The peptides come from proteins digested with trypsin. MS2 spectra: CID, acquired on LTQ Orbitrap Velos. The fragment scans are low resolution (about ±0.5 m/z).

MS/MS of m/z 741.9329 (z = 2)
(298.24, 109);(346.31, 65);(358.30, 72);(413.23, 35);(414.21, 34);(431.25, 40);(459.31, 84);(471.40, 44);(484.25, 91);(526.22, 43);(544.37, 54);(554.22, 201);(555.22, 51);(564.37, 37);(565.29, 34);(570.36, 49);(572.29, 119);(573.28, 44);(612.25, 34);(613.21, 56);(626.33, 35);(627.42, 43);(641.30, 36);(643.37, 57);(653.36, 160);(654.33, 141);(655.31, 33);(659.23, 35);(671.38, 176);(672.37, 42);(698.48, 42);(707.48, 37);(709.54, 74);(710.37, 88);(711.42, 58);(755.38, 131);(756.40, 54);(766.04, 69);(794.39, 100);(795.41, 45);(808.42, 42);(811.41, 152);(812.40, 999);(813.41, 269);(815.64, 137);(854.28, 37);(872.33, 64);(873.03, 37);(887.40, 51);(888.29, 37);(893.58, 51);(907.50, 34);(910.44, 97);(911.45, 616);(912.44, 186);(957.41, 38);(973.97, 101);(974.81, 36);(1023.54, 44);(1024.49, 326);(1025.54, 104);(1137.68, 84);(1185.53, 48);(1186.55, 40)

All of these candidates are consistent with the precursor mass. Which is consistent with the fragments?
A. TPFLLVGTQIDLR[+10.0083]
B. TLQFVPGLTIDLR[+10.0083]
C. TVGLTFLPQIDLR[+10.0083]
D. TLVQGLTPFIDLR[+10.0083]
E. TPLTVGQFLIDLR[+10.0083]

A; TPFLLVGTQIDLR[+10.0083]. Ion matches (b and y): 16 for A, 7 for B, 7 for C, 6 for D and 6 for E.

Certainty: 0.99
Peak labels:
298.24  y2
413.23  y3
431.25  a4
459.31  b4
526.22  y4
544.37  a5
554.22  b5-H2O
555.22  b5-H2O+i
572.29  b5
573.28  b5+i
653.36  b6-H2O
654.33  y5
655.31  y5+i
671.38  b6
672.37  b6+i
710.37  b7-H2O
755.38  y6
756.40  y6+i
794.39  y7-H2O
811.41  b8-H2O
812.40  y7
813.41  y7+i
911.45  y8
912.44  y8+i
957.41  b9
1024.49  y9
1025.54  y9+i
1137.68  y10
1185.53  b11
1186.55  b11+i